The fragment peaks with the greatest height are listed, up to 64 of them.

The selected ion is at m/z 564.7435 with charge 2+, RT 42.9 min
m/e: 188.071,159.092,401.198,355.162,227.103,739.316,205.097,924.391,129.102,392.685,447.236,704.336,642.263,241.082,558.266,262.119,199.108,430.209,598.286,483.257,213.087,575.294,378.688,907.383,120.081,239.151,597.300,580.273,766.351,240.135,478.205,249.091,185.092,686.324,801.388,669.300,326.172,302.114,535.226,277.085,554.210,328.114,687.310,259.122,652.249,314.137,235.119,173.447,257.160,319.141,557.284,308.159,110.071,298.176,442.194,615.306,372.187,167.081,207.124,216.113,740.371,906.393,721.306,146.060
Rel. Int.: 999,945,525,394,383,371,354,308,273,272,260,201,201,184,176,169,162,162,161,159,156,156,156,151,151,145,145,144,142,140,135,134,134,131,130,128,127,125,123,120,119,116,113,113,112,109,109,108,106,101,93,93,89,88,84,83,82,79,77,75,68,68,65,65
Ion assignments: [(205.10, "y1 +W"), (262.12, "y2 +G"), (642.26, "y6"), (739.32, "y7 +P"), (277.09, "b2 +M(ox)E"), (924.39, "b9"), (721.31, "y7-H2O"), (213.09, "b2-CH4SO"), (326.17, "b3-CH4SO"), (249.09, "a2"), (478.21, "int. PHGGE"), (535.23, "int. PHGGEG"), (110.07, "imm(H)"), (159.09, "imm(W)")]
Candidate: M(ox)ELPHGGEGW, confident
Molecular formula: C49H69N13O16S | Calculated mass: 1127.4706 Da | Matched intensity: 28% | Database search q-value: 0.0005 | Neutral mass: 1127.472 Da | Order not shown by the fragments: M1-E2, H5-E8

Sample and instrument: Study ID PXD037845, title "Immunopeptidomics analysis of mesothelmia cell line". The origin of the sample is Homo sapiens. The peptides under study were measured in the absence of a protease digestion step. Which instrument? Orbitrap Fusion.